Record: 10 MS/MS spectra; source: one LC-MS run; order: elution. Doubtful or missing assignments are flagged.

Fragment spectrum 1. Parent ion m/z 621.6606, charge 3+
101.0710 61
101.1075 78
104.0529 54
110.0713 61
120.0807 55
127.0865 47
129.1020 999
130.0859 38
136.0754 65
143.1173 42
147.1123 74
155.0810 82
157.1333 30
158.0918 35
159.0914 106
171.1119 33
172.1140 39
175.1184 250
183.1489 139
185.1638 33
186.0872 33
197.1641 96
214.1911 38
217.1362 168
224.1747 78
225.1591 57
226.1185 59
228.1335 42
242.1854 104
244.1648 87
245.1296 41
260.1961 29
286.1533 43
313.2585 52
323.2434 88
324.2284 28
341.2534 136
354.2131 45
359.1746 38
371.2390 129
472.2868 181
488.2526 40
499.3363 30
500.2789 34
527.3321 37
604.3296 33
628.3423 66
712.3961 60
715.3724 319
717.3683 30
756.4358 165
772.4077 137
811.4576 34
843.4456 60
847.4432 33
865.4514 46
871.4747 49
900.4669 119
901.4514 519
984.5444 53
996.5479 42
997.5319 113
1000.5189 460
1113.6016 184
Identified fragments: y1 +R (175.1184), y4 +PTV (472.2868), y7 +GGW (772.4077), y8 +A (843.4456), y9 +G (900.4669), b2 +KI (242.1854), b8 (865.4514), y1-NH3 (158.0918), y4-NH3++ (228.1335), b2-H2O (224.1747), b2-NH3 (225.1591), b8-H2O (847.4432), a1 (101.1075), a2 (214.1911), internal-GAG (186.0872), internal-PGA (226.1185), Q immonium (101.0710), H immonium (110.0713), W immonium (159.0914)
Best match: KIHGVDQSPGAGGWPTVR via the M+1 peak [fairly confident, 85%] or KIHGVDQSPGAGGWTPVR via the M+1 peak [doubtful, 5%]
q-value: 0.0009

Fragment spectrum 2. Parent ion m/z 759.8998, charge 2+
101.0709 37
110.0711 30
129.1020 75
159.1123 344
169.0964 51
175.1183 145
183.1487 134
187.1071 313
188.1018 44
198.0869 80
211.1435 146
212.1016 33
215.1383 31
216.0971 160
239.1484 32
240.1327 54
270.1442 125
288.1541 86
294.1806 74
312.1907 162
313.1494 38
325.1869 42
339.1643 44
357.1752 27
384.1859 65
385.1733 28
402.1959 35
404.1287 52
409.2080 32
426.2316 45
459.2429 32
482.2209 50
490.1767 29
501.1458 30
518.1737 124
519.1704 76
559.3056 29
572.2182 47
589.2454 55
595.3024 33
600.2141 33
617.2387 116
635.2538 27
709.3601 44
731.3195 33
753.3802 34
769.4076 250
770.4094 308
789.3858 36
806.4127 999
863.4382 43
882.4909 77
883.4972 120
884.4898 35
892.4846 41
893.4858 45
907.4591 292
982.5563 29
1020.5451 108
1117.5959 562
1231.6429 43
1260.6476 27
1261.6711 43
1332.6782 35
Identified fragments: nothing assigned
Best match: unknown

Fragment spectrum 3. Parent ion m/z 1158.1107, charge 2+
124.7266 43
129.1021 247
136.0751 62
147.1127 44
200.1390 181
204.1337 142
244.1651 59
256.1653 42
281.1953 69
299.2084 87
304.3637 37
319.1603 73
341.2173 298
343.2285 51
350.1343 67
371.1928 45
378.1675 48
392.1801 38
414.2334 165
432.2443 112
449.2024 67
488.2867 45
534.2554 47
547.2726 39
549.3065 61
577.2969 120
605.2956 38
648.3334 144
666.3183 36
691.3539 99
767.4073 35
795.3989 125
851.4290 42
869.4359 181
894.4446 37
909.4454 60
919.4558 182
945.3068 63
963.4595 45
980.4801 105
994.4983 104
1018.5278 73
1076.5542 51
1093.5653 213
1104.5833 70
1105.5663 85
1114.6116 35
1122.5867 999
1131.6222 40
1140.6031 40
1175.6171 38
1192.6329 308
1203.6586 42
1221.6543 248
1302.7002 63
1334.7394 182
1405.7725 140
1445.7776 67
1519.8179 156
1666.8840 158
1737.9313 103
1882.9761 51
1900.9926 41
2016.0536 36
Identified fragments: y1 +K (147.1127), y2 +G (204.1337), y3 +D (319.1603), y4 +I (432.2443), y5 +D (547.2726), y8 +PPQ (869.4359), y10 +PR (1122.5867), y11 +V (1221.6543), y12 +L (1334.7394), y13 +A (1405.7725), y14 +N (1519.8179), y15 +F (1666.8840), y16 +A (1737.9313), y17 +Y (1900.9926), b2 +AK (200.1390), b3 +V (299.2084), b4 +D (414.2334), b5 +Y (577.2969), b6 +A (648.3334), b7 +F (795.3989), b8 +N (909.4454), b9 +A (980.4801), b10 +L (1093.5653), b11 +V (1192.6329), b13 +PR (1445.7776), b17 (1882.9761), y1-H2O (129.1021), y8-H2O (851.4290), y10-H2O (1104.5833), y10-NH3 (1105.5663), b3-H2O (281.1953), b9-NH3 (963.4595), b11-NH3 (1175.6171), a7 (767.4073), internal-DYA (350.1343), internal-VDY (378.1675), internal-VDYA (449.2024), internal-PRPPQD (691.3539), Y immonium (136.0751)
Best match: AKVDYAFNALVPRPPQDIDGK via the M+1 peak [confident, 99%]
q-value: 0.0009

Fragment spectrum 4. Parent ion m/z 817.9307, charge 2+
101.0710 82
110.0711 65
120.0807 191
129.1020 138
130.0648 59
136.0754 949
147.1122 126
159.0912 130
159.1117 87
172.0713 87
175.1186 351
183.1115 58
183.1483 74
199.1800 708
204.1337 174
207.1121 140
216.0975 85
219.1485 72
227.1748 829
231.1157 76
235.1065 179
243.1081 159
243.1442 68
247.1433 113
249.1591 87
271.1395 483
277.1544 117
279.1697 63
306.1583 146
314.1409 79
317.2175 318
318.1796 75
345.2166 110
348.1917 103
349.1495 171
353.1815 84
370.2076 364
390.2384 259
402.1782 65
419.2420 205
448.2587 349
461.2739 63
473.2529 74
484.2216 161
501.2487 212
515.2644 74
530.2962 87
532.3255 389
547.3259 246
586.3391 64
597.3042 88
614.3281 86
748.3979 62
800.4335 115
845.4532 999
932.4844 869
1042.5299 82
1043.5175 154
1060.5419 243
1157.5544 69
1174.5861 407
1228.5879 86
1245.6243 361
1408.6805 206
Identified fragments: nothing assigned
Best match: unknown

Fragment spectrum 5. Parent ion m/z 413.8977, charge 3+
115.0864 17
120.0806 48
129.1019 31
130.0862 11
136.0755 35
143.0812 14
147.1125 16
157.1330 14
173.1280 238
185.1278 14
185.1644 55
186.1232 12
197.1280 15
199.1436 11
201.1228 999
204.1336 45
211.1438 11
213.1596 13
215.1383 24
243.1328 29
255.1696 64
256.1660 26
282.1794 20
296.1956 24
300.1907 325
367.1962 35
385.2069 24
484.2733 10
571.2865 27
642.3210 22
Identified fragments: y1 +K (147.1125), y2 +G (204.1336), y3 +Y (367.1962), y5 +GF (571.2865), y6 +A (642.3210), b2 +AA (143.0812), b3 +L (256.1660), b4 +E (385.2069), b5 +V (484.2733), y1-H2O (129.1019), y1-NH3 (130.0862), y2-H2O (186.1232), a2 (115.0864), F immonium (120.0806), Y immonium (136.0755)
Best match: AALEVLAGFYGK via the M+1 peak [fairly confident, 90%]
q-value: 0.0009

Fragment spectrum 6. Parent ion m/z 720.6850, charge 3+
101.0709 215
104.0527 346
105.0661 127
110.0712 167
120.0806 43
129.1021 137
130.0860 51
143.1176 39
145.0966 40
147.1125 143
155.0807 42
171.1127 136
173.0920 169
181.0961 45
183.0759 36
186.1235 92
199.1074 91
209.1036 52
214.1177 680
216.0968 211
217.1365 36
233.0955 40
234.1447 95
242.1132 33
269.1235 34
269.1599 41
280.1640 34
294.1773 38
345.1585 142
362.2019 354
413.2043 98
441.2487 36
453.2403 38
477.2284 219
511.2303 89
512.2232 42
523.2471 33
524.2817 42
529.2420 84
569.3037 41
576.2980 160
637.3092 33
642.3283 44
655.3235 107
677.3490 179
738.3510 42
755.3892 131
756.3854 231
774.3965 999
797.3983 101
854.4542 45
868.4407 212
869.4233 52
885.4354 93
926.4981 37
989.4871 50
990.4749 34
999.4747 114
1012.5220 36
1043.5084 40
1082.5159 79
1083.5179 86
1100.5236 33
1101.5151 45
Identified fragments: y1 +K (147.1125), y2 +S (234.1447), y4 +GA (362.2019), y5 +D (477.2284), y6 +V (576.2980), y7 +T (677.3490), y8 +P (774.3965), y10 +SQ (989.4871), b2 +(carb)-GL (214.1177), b3 +M (345.1585), b7 (797.3983), b8 +A (868.4407), b9 +M (999.4747), b10 +T (1100.5236), y1-H2O (129.1021), y1-NH3 (130.0860), y4-NH3++ (173.0920), y8-H2O (756.3854), y9-NH3 (885.4354), y11-NH3 (1043.5084), b5-H2O (529.2420), b6-H2O (642.3283), b10-H2O (1082.5159), a2 (186.1235), internal-PT-CO (171.1127), internal-PT-H2O (181.0961), internal-PT (199.1074), internal-HA (209.1036), internal-SQ (216.0968), internal-MT (233.0955), internal-PTVD (413.2043), Q immonium (101.0709), M immonium (104.0527), H immonium (110.0712), b10-H2O isotope (1083.5179)
Best match: (carb)-GLMTTIHAMTASQPTVDGASK [fairly confident, 90%]
Error: -0.9 ppm
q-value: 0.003

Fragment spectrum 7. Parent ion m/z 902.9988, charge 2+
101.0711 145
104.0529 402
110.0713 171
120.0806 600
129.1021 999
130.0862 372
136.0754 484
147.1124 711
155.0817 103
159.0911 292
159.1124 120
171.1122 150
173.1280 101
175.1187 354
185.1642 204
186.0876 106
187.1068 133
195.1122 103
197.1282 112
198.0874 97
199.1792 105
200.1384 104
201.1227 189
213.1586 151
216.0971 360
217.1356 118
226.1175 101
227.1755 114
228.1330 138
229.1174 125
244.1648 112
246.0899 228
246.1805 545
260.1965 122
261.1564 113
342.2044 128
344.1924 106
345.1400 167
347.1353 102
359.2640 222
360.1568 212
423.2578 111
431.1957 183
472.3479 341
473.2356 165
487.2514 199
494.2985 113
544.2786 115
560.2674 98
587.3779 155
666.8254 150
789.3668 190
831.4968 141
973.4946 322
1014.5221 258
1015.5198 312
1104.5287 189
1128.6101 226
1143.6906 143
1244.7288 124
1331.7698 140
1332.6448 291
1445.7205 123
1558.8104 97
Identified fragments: y1 +K (147.1124), y2 +V (246.1805), y3 +L (359.2640), y4 +L (472.3479), y5 +D (587.3779), b11 (1104.5287), b13 +ID (1332.6448), b13++ (666.8254), b14 +L (1445.7205), b15 +L (1558.8104), y1-H2O (129.1021), y1-NH3 (130.0862), internal-IDL (342.2044), internal-QES (345.1400), Q immonium (101.0711), M immonium (104.0529)
Best match: KGQESTGVVAM(ox)IDLLVK via the M+1 peak [fairly confident, 90%]
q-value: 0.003

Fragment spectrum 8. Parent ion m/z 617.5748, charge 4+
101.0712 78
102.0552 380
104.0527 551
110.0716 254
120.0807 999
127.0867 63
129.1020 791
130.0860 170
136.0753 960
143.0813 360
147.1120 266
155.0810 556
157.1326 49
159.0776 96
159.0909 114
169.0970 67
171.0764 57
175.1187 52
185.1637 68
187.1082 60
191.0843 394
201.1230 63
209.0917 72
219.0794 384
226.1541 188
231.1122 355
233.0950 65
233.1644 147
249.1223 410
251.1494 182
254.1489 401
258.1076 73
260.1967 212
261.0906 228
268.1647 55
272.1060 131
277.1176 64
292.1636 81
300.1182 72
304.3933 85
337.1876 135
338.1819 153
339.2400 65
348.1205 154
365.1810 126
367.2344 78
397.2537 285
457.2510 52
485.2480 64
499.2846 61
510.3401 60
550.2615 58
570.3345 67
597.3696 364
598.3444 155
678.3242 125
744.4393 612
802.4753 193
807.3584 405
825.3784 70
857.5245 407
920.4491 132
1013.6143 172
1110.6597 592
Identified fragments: y1 +K (147.1120), y2 +L (260.1967), y3 +H (397.2537), y4 +L (510.3401), y5 +S (597.3696), y6 +F (744.4393), y7 +L (857.5245), y9 +GV (1013.6143), y10 +P (1110.6597), b2 +EF (277.1176), b6 (825.3784), y1-H2O (129.1020), y1-NH3 (130.0860), b4-H2O (550.2615), b5-H2O (678.3242), b6-H2O (807.3584), b7-H2O (920.4491), a1 (102.0552), a2 (249.1223), internal-PG-CO (127.0867), internal-PG (155.0810), internal-AS (159.0776), internal-SM-CO (191.0843), internal-SL (201.1230), internal-SM (219.0794), internal-ME-CO (233.0950), internal-LH (251.1494), internal-PGV (254.1489), internal-QE (258.1076), internal-ME (261.0906), internal-YK (292.1636), internal-SLH (338.1819), internal-SME (348.1205), internal-PGVL (367.2344), internal-FSLH (485.2480), internal-KQEI (499.2846), Q immonium (101.0712), M immonium (104.0527), H immonium (110.0716), F immonium (120.0807), Y immonium (136.0753)
Best match: EFYKQEIASMEPGVLFSLHLK via the M+1 peak [confident, 99%]
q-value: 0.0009

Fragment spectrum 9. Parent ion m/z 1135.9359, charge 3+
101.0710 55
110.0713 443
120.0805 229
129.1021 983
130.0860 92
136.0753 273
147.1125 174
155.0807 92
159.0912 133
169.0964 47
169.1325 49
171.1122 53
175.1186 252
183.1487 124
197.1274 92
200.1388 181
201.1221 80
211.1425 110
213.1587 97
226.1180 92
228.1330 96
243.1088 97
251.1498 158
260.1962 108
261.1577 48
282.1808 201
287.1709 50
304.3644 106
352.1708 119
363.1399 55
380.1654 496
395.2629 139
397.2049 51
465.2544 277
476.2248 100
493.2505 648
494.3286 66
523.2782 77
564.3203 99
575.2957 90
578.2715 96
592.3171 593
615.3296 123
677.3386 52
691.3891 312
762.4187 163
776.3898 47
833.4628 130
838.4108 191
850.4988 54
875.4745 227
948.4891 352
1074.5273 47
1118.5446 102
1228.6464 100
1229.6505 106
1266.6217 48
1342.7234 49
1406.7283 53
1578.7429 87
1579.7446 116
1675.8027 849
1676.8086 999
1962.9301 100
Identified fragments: y1 +R (175.1186), y5 (578.2715), y6 +V (677.3386), y8 +VV (875.4745), y11 +GAD (1118.5446), y15 (1578.7429), y16 +P (1675.8027), y16++ (838.4108), b3 +NGA (243.1088), b4 +H (380.1654), b5 +L (493.2505), b6 +V (592.3171), b7 +V (691.3891), b8 +A (762.4187), b9 +A (833.4628), b10 +D (948.4891), b4-NH3 (363.1399), b5-NH3 (476.2248), b6-NH3 (575.2957), b13-NH3 (1228.6464), a4 (352.1708), a5 (465.2544), a6 (564.3203), internal-VA (171.1122), internal-AK (200.1388), internal-LV (213.1587), internal-HL (251.1498), Q immonium (101.0710), H immonium (110.0713), F immonium (120.0805), b13-NH3 isotope (1229.6505), y15 isotope (1579.7446), y16 isotope (1676.8086)
Best match: NGAHLVVAADP(ox)LALVAAKPPSEFGADVVVGSMQR via the M+3 peak [leaning, 70%] or NGAHLVVAADPLALVAAKP(ox)PSEFGADVVVGSMQR via the M+3 peak [doubtful, 15%]

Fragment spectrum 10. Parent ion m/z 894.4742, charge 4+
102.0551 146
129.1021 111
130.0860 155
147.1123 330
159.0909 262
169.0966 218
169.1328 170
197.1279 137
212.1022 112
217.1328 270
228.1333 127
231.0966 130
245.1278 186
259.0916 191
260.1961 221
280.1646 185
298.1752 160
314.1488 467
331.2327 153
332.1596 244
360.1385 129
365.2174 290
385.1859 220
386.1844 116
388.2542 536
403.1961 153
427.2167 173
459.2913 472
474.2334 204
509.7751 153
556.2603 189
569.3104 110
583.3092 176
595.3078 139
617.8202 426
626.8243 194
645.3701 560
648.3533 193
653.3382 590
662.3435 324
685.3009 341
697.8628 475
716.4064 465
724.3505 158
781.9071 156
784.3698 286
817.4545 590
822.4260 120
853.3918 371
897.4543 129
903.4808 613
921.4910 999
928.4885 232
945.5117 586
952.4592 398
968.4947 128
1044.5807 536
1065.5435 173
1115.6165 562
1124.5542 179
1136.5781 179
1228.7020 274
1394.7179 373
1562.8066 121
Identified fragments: y1 +K (147.1123), y2 +I (260.1961), y3 +A (331.2327), y4 +G (388.2542), y5 +A (459.2913), y6 +W (645.3701), y7 +A (716.4064), y8 +T (817.4545), y9 +Q (945.5117), y10 +V (1044.5807), y11 +A (1115.6165), y12 +I (1228.7020), b5 (648.3533), b7 +SS (822.4260), b8 +V (921.4910), b9++ +P (509.7751), b10++ +F (583.3092), b11++ +S (626.8243), b12++ +A (662.3435), b13 +A (1394.7179), b13++ (697.8628), b15 +PA (1562.8066), b15++ (781.9071), y1-H2O (129.1021), y1-NH3 (130.0860), y9-NH3 (928.4885), b8-H2O (903.4808), b11-H2O++ (617.8202), b12-H2O++ (653.3382), internal-AP (169.0966), internal-VP-CO (169.1328), internal-VP (197.1279), internal-PF-CO (217.1328), internal-VQ (228.1333), internal-TE (231.0966), internal-PF (245.1278), internal-EE (259.0916), internal-PVT-H2O (280.1646), internal-PVT (298.1752), internal-PFS-H2O (314.1488), internal-PFS (332.1596), internal-TEE (360.1385), internal-PAPV (365.2174), internal-PFSA (403.1961), internal-PVTE (427.2167), internal-PFSAA (474.2334), internal-PVTEE (556.2603), internal-PAPVTE (595.3078), internal-PVTEEE (685.3009), E immonium (102.0551), W immonium (159.0909)
Best match: IFLHHSSVPFSAAPAPVTEEEVIAVQTAWAGAIK via the M+1 peak [confident, 99%]
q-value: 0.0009

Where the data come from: Derived from Prorocentrum donghaiense. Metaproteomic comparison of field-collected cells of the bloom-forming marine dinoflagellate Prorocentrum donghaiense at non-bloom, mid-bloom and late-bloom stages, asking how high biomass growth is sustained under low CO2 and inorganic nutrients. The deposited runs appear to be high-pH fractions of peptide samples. Recorded for this sample: material: cells (field phytoplankton); setting: coastal sea, dinoflagellate bloom area; extract: tryptic peptides, high-pH reversed-phase fraction. Protease: trypsin. Fragmentation: HCD; instrument: Q Exactive HF.